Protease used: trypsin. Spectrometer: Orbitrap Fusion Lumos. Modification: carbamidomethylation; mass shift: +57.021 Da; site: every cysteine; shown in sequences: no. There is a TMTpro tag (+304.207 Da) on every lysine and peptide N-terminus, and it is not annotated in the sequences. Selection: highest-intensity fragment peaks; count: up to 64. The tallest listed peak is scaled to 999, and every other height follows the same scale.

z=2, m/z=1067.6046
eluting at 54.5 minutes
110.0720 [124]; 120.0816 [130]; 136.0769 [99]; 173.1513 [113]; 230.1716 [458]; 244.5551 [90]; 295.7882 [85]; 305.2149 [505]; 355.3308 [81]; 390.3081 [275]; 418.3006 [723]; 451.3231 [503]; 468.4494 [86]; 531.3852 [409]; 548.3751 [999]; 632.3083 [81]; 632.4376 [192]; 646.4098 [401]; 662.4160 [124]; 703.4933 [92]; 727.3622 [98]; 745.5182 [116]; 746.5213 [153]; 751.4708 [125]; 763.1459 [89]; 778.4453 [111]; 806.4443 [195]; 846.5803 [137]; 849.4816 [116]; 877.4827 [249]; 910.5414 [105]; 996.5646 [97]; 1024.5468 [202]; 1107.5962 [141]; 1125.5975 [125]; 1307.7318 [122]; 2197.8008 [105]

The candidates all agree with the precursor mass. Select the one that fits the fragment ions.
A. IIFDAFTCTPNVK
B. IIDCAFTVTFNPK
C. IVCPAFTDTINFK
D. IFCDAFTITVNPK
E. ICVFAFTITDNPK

B.

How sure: 0.99
Fragment ions:
  451.3231 y1 +K
  548.3751 y2 +P
  662.4160 y3 +N
  910.5414 y5 +TF
  418.3006 b1 +I
  531.3852 b2 +I
  646.4098 b3 +D
  806.4443 b4 +C
  877.4827 b5 +A
  1024.5468 b6 +F
  1125.5975 b7 +T
  1107.5962 b7-H2O
  390.3081 a1
  778.4453 a4
  849.4816 a5
  120.0816 imm. F
  305.2149 intact tag